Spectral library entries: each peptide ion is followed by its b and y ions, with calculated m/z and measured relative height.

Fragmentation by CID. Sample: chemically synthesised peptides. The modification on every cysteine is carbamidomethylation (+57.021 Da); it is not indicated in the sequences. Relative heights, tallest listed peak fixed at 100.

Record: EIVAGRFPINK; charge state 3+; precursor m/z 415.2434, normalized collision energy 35
131.081   1 [y2^2+]
147.113   1 [y1]
236.150   1 [y4^2+]
243.134   1 [b2]
261.156   1 [y2]
309.684   1 [y5^2+]
342.202   1 [b3]
374.240   1 [y3]
387.219   1 [b7^2+]
387.735   4 [y6^2+]
416.245   12 [y7^2+]
451.764   100 [y8^2+]
470.261   1 [b5]
471.293   10 [y4]
492.287   1 [b9^2+]
501.298   16 [y9^2+]
549.309   1 [b10^2+]
618.361   1 [y5]
626.362   1 [b6]

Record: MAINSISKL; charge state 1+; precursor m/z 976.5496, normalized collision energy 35
316.169   10 [b3]
347.229   20 [y3]
430.212   18 [b4]
460.313   21 [y4]
517.244   69 [b5]
547.345   38 [y5]
630.328   65 [b6]
661.388   68 [y6]
717.360   35 [b7]
774.472   52 [y7]
845.455   100 [b8]
845.509   100 [y8]

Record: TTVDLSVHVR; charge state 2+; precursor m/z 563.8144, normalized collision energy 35
175.119   41 [y1]
203.103   12 [b2]
274.187   29 [y2]
299.177   4 [y5^2+]
302.171   5 [b3]
355.719   15 [y6^2+]
411.246   51 [y3]
413.233   22 [y7^2+]
417.198   18 [b4]
427.224   9 [b8^2+]
462.767   100 [y8^2+]
476.759   6 [b9^2+]
510.315   47 [y4]
513.291   26 [y9^2+]
530.282   23 [b5]
597.347   89 [y5]
617.314   6 [b6]
710.431   47 [y6]
716.383   5 [b7]
825.458   72 [y7]
853.441   16 [b8]
924.526   46 [y8]
952.510   34 [b9]

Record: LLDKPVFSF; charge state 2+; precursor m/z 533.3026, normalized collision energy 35
166.086   15 [y1]
227.175   25 [b2]
253.118   27 [y2]
284.179   1 [b5^2+]
342.202   4 [b3]
400.187   8 [y3]
407.247   2 [b7^2+]
420.219   1 [y7^2+]
450.763   18 [b8^2+]
470.297   4 [b4]
476.761   3 [y8^2+]
499.255   1 [y4]
567.350   1 [b5]
596.308   9 [y5]
666.419   15 [b6]
724.403   6 [y6]
813.487   47 [b7]
839.430   100 [y7]
900.519   32 [b8]
952.514   5 [y8]

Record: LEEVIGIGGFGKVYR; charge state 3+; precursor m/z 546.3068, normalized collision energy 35
175.119   1 [y1]
219.129   1 [y3^2+]
243.134   15 [b2]
283.176   1 [y4^2+]
311.687   1 [y5^2+]
338.182   1 [y2]
372.177   6 [b3]
385.221   1 [y6^2+]
413.732   1 [y7^2+]
437.251   1 [y3]
442.243   8 [y8^2+]
471.245   7 [b4]
498.785   4 [y9^2+]
527.296   31 [y10^2+]
565.346   1 [y4]
583.838   19 [y11^2+]
584.329   18 [b5]
622.367   1 [y5]
633.372   18 [y12^2+]
641.350   4 [b6]
650.369   1 [b13^2+]
697.893   100 [y13^2+]
731.901   1 [b14^2+]
754.435   2 [b7]
762.414   12 [y14^2+]
769.436   1 [y6]
811.456   1 [b8]
826.457   1 [y7]
868.477   1 [b9]
883.478   1 [y8]
996.562   1 [y9]
1015.546   1 [b10]
1053.584   1 [y10]
1072.567   1 [b11]
1200.662   1 [b12]

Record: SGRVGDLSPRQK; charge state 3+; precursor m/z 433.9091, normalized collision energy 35
138.089   1 [y2^2+]
145.061   1 [b2]
147.113   1 [y1]
151.085   1 [b3^2+]
200.619   1 [b4^2+]
216.140   1 [y3^2+]
229.130   1 [b5^2+]
264.666   16 [y4^2+]
275.171   1 [y2]
286.643   2 [b6^2+]
301.162   1 [b3]
308.182   10 [y5^2+]
343.185   2 [b7^2+]
364.724   100 [y6^2+]
386.701   6 [b8^2+]
400.230   5 [b4]
422.238   7 [y7^2+]
431.272   1 [y3]
450.749   1 [y8^2+]
457.252   1 [b5]
500.283   2 [y9^2+]
513.278   4 [b10^2+]
528.325   47 [y4]
572.279   79 [b6]
577.307   11 [b11^2+]
578.333   2 [y10^2+]
606.844   1 [y11^2+]
615.357   9 [y5]
685.363   10 [b7]
728.441   1 [y6]
772.395   4 [b8]
843.468   1 [y7]
869.448   1 [b9]
900.490   1 [y8]
999.558   1 [y9]
1025.549   1 [b10]

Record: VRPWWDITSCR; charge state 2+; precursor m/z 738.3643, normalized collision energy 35
256.177   14 [b2]
335.150   2 [y2]
353.230   1 [b3]
363.198   3 [b5^2+]
376.174   2 [y6^2+]
420.711   1 [b6^2+]
422.182   3 [y3]
469.213   1 [y7^2+]
477.253   2 [b7^2+]
523.229   5 [y4]
527.777   2 [b8^2+]
539.309   3 [b4]
562.253   4 [y8^2+]
571.293   2 [b9^2+]
610.779   13 [y9^2+]
636.313   100 [y5]
651.308   5 [b10^2+]
688.830   7 [y10^2+]
725.388   5 [b5]
751.340   12 [y6]
840.415   93 [b6]
937.420   16 [y7]
953.499   11 [b7]
1054.547   5 [b8]
1123.499   5 [y8]
1141.579   4 [b9]
1220.552   76 [y9]
1301.609   4 [b10]

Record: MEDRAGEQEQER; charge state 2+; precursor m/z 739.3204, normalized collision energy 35
261.090   3 [b2]
432.220   31 [y3]
459.193   4 [b8^2+]
523.714   8 [b9^2+]
532.218   12 [b4]
551.765   71 [y9^2+]
561.263   3 [y4]
609.279   100 [y10^2+]
660.277   49 [b6]
673.800   24 [y11^2+]
689.321   74 [y5]
789.320   31 [b7]
818.364   13 [y6]
875.385   17 [y7]
946.422   15 [y8]
1046.421   12 [b9]
1303.522   14 [b11]

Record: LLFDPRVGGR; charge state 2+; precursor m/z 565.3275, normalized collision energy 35
175.119   1 [y1]
227.175   2 [b2]
232.140   1 [y2]
272.669   1 [y5^2+]
289.162   2 [y3]
321.196   100 [y6^2+]
374.244   1 [b3]
378.709   1 [y7^2+]
388.230   4 [y4]
421.250   1 [b7^2+]
449.761   1 [b8^2+]
452.243   2 [y8^2+]
478.272   1 [b9^2+]
489.271   6 [b4]
508.785   1 [y9^2+]
544.331   1 [y5]
586.324   1 [b5]
641.384   9 [y6]
742.425   1 [b6]
756.411   1 [y7]
841.493   1 [b7]
898.515   1 [b8]
903.480   1 [y8]
955.536   1 [b9]
1016.564   1 [y9]